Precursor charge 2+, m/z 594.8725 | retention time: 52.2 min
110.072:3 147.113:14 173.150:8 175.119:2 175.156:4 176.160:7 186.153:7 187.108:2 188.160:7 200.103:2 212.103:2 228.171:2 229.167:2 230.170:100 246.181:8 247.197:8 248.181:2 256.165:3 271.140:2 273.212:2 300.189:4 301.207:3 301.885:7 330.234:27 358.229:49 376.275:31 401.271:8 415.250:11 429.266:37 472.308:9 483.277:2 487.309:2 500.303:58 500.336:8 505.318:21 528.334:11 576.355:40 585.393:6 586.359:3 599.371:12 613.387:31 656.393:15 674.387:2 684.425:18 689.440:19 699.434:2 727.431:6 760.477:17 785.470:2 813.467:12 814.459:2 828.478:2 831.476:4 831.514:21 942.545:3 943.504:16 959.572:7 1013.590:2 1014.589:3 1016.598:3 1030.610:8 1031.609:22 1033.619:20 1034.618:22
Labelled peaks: 376.275 y1 | 505.318 y2 | 576.355 y3 | 689.440 y4 | 760.477 y5 | 831.514 y6 | 358.229 b1 | 429.266 b2 | 500.303 b3 | 613.387 b4 | 684.425 b5 | 813.467 b6 | 487.309 y2-H2O | 483.277 b3-NH3 | 330.234 a1 | 401.271 a2 | 472.308 a3 | 585.393 a4 | 785.470 a6 | 586.359 parent-NH3++ | 256.165 AAI internal | 230.170 cleaved tag
Potential peptides:
#1 [+229.1629]-QAAIAEK[+229.1629] | 0.99
Elemental formula: C47[13C]8H95N11[15N]2O15
Matched intensity: 65%
Cleavages seen: 6 of 6
Precursor neutral mass: 1187.730 Da
Residues whose order the peaks leave open: none

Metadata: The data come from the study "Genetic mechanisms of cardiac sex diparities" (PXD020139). In terms of species, the sample is from Mus musculus. Recorded for this sample: material: heart; mixed conditions: sexes and strains or genotypes in one TMT set; fraction: 3. Digestion enzyme: trypsin. The peptide ions were fragmented by HCD; the mass spectrometer was Q Exactive HF.